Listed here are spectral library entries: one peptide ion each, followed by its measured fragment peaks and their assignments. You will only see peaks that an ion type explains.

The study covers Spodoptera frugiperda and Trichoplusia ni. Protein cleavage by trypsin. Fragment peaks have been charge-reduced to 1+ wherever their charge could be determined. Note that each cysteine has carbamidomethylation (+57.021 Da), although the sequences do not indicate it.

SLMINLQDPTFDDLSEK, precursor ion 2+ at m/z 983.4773
129.10	2	y1-H2O+
173.13	17	a2+
200.14	5	internal-IN-CO
201.12	30	b2+
217.14	7	internal-LM-CO
228.13	13	internal-IN
242.15	2	internal-LQ
245.13	4	internal-LM
332.16	30	b3+
341.22	3	internal-INL
356.19	3	internal-NLQ
359.17	14	internal-MIN
363.19	9	y3+
445.25	3	b4+
461.20	8	internal-DPTF
472.26	3	internal-LMIN
476.27	7	y4+
542.27	10	b5-NH3+
576.23	10	internal-PTFDD
591.30	13	y5+
689.31	4	y6-NH3+
706.33	15	y6+
853.39	12	y7+
1033.48	13	y9-H2O+
1051.49	100	y9+
1166.53	40	y10+
1276.58	8	y11-H2O+
1277.56	30	y11-NH3+
1294.59	13	y11+
1407.68	10	y12+
1521.69	18	y13+
Confidence in the match: secure, 99%

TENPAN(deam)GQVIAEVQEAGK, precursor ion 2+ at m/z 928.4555
129.10	4	y1-H2O+
141.10	6	internal-PA-CO
147.11	3	y1+
169.10	8	internal-PA
203.10	13	a2+
204.13	11	y2+
212.10	12	internal-NP
231.10	29	b2+
258.11	3	internal-QE
275.17	15	y3+
283.14	6	internal-NPA
284.12	7	internal-PAN(deam)
301.12	7	internal-N(deam)GQ
341.15	6	internal-ENP
345.14	18	b3+
357.18	3	internal-EVQ
386.21	4	y4-H2O+
398.17	3	internal-NPAN(deam)
400.18	7	internal-N(deam)GQV
404.22	14	y4+
425.17	3	b4-NH3+
442.19	5	b4+
469.20	12	internal-PAN(deam)GQ
514.27	5	y5-H2O+
515.25	9	y5-NH3+
532.27	22	y5+
568.27	12	internal-PAN(deam)GQV
631.34	25	y6+
747.39	6	y15-H2O++
760.38	22	y7+
831.42	61	y8+
912.41	5	b9+
944.51	63	y9+
1043.57	35	y10+
1154.61	6	y11-NH3+
1171.63	18	y11+
1228.65	32	y12+
1326.66	6	y13-NH3+
1343.68	81	y13+
1414.71	23	y14+
1511.77	100	y15+
1625.81	6	y16+
Confidence in the match: secure, 99%

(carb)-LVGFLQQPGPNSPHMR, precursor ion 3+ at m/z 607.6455
120.08	15	imm F
129.10	15	a1+
157.10	18	b1+
175.12	5	y1+
242.15	4	internal-LQ
256.17	5	b2+
257.13	5	internal-QQ
313.19	12	b3+
419.70	3	y7++
540.27	3	y4+
616.29	3	y11-NH3++
895.42	5	y8+
992.47	100	y9+
1102.51	8	y10-H2O+
1120.53	5	y10+
Confidence in the match: probable, 90%

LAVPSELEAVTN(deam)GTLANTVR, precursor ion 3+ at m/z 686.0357
157.13	19	a2+
175.12	12	y1+
185.13	57	b2+
187.14	8	internal-TL-CO
201.12	7	internal-VT
215.14	11	internal-TL
217.08	9	internal-SE
274.10	8	internal-TN(deam)G
274.19	7	y2+
284.20	13	b3+
296.12	11	internal-PSE-H2O
314.13	22	internal-PSE
427.22	19	internal-PSEL
489.28	30	y4+
556.26	26	internal-PSELE
560.32	95	y5+
597.33	7	b6+
627.30	45	internal-PSELEA
673.40	53	y6+
774.45	25	y7+
813.46	10	y8-H2O+
831.47	75	y8+
839.45	18	b8+
910.49	24	b9+
928.48	19	y9-H2O+
946.49	77	y9+
1029.53	34	y10-H2O+
1047.54	100	y10+
1128.61	10	y11-H2O+
1146.61	22	y11+
1199.63	8	y12-H2O+
1217.65	12	y12+
1328.67	4	y13-H2O+
Confidence in the match: secure, 98%